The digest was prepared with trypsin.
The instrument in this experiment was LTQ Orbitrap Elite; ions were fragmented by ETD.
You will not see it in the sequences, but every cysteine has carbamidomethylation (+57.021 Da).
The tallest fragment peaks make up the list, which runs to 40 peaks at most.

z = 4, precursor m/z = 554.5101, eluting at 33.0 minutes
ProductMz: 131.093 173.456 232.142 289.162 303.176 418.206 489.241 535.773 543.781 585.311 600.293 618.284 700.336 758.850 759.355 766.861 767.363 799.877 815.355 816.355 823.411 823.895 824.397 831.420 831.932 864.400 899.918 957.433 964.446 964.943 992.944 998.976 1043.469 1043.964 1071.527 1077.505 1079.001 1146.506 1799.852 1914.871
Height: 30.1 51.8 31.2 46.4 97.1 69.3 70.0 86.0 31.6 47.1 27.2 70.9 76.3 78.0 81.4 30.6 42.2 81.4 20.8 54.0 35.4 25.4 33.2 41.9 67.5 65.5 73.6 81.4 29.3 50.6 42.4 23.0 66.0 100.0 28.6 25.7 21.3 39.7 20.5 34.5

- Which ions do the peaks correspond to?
  1043.964 = c19++ isotope, 303.176 = c2+, 535.773 = z10++, 799.877 = c14++, 957.433 = z18++, 759.355 = z14++ isotope, 758.850 = z14++, 700.336 = c6+, 899.918 = c16++, 618.284 = z6+, 489.241 = z5+, 418.206 = z4+, 1043.469 = c19++, 864.400 = c15++, 816.355 = z15++, 964.943 = c17++ isotope, 585.311 = c5+, 289.162 = z3+, 992.944 = c18++, 1146.506 = c10+, 1914.871 = z18+H+, 232.142 = z2+, 131.093 = z1+, 964.446 = c17++, 600.293 = z11++, 815.355 = c7+

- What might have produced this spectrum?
  REQPGDDTTEAPQREAEGTK
Certainty: near certain

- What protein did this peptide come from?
  Protein OS-9 (Os9, Q8K2C7), residues 383 to 402.

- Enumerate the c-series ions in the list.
  c2, c5, c6, c7, c10, c14, c15, c16, c17, c18 and c19.

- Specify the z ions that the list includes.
  z1, z2, z3, z4, z5, z6, z10, z11, z14, z15 and z18.

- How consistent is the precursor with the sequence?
  The calculated m/z equals 554.5110; accordingly, the error equals -1.6 ppm.